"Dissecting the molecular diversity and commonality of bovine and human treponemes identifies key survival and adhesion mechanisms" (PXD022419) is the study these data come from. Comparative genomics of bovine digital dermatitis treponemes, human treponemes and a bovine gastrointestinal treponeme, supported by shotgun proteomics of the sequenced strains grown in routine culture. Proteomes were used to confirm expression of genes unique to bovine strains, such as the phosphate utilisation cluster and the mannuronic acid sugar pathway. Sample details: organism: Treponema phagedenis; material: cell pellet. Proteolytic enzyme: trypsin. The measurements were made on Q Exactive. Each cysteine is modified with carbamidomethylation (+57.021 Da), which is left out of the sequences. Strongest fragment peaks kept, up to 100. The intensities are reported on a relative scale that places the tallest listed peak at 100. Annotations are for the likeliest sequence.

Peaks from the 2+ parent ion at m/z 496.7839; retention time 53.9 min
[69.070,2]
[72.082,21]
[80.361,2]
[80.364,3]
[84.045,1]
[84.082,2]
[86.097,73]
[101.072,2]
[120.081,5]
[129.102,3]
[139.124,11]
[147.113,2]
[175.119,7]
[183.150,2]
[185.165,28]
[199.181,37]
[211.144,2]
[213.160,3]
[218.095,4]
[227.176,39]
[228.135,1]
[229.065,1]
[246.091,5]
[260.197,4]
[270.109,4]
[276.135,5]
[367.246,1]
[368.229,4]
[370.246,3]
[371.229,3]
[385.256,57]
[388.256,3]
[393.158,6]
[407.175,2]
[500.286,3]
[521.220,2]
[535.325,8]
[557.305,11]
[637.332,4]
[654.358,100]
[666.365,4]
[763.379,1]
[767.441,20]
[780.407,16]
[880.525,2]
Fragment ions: 147.113 = y1, 260.197 = y2, 388.256 = y3, 535.325 = y4, 666.365 = y5, 780.407 = y6, 213.160 = b2, 129.102 = y1-H2O, 370.246 = y3-H2O, 371.229 = y3-NH3, 763.379 = y6-NH3, 185.165 = a2, 393.158 = internal NMF, 407.175 = internal MFQ, 521.220 = internal NMFQ, 72.082 = immonium V, 84.045 = immonium Q-NH3, 84.082 = immonium K-NH3, 86.097 = immonium L/I, 101.072 = immonium Q, 120.081 = immonium F
Sequence: VINMFQLK 0.99
PTMs: none
Monoisotopic mass: 991.5525 Da
Precursor mass error: +0.8 ppm
Explained intensity: 37%
Bonds covered: 6 of 7
Precursor neutral mass: 991.553 Da
Likely co-fragmented peptide: ILLPGDPLR [z=2] - 175.119 = y1, 227.176 = b2, 385.256 = y3, 500.286 = y4, 557.305 = y5, 654.358 = y6, 767.441 = y7, 880.525 = y8